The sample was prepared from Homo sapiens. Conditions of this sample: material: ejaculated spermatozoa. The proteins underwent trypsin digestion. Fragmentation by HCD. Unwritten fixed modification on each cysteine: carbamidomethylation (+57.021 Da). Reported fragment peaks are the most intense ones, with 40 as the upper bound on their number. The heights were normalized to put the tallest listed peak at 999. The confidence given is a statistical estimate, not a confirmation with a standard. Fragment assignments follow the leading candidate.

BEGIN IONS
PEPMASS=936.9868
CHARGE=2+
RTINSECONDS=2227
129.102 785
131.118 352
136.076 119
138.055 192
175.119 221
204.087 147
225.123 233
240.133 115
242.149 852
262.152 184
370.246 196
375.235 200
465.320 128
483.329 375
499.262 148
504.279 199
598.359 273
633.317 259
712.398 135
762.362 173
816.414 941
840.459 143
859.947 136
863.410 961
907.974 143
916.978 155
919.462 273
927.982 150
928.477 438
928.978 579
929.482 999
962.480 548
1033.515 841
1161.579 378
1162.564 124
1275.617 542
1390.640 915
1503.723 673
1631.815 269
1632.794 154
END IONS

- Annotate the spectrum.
  y1 175.119
b2-NH3 225.123
b2 242.149
y2 262.152
b3 370.246
y3 375.235
b4-H2O 465.320
b4 483.329
y4 504.279
b5 598.359
y5 633.317
b6 712.398
y6 762.362
y14²⁺ 816.414
b7 840.459
y7 863.410
parent-H2O²⁺ 927.982
parent-NH3²⁺ 928.477
parent-NH3²⁺+i 928.978
parent-NH3²⁺+2i 929.482
y8 962.480
y9 1033.515
y10 1161.579
y11 1275.617
y12 1390.640
y13 1503.723
y14 1631.815

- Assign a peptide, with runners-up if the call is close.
  LQKLDNQAVTEEELSR
Confidence: confident

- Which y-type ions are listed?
  y1, y2, y3, y4, y5, y6, y7, y8, y9, y10, y11, y12, y13 and y14.